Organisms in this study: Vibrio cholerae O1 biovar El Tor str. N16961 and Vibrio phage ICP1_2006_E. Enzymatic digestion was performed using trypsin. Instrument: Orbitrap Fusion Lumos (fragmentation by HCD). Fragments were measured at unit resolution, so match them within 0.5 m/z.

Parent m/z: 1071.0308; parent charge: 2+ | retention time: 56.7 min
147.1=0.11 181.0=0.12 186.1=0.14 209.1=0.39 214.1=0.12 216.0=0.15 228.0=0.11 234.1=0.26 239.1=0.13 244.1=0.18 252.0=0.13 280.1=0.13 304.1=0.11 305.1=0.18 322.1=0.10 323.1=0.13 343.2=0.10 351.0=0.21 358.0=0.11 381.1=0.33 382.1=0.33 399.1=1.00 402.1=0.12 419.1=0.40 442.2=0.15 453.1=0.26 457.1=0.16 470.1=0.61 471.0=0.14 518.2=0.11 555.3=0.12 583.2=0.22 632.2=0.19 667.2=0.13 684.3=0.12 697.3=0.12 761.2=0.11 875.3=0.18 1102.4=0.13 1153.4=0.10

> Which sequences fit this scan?
  FNHAINNLDNINENVNASK (0.99)

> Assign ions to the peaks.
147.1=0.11[y1] 181.0=0.12[unknown] 186.1=0.14[unknown] 209.1=0.39[unknown] 214.1=0.12[unknown] 216.0=0.15[y2-H2O] 228.0=0.11[unknown] 234.1=0.26[y2 or a2] 239.1=0.13[unknown] 244.1=0.18[b2-H2O] 252.0=0.13[unknown] 280.1=0.13[unknown] 304.1=0.11[unknown] 305.1=0.18[y3] 322.1=0.10[unknown] 323.1=0.13[unknown] 343.2=0.10[unknown] 351.0=0.21[unknown] 358.0=0.11[unknown] 381.1=0.33[b3-H2O] 382.1=0.33[b3-NH3] 399.1=1.00[b3] 402.1=0.12[y4-NH3] 419.1=0.40[y4] 442.2=0.15[a4] 453.1=0.26[b4-NH3] 457.1=0.16[unknown] 470.1=0.61[b4] 471.0=0.14[b4 iso1] 518.2=0.11[y5] 555.3=0.12[a5] 583.2=0.22[b5] 632.2=0.19[y6] 667.2=0.13[unknown] 684.3=0.12[unknown] 697.3=0.12[b6] 761.2=0.11[y7] 875.3=0.18[y8] 1102.4=0.13[y10] 1153.4=0.10[b10]

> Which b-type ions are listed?
b3, b4, b5, b6 and b10.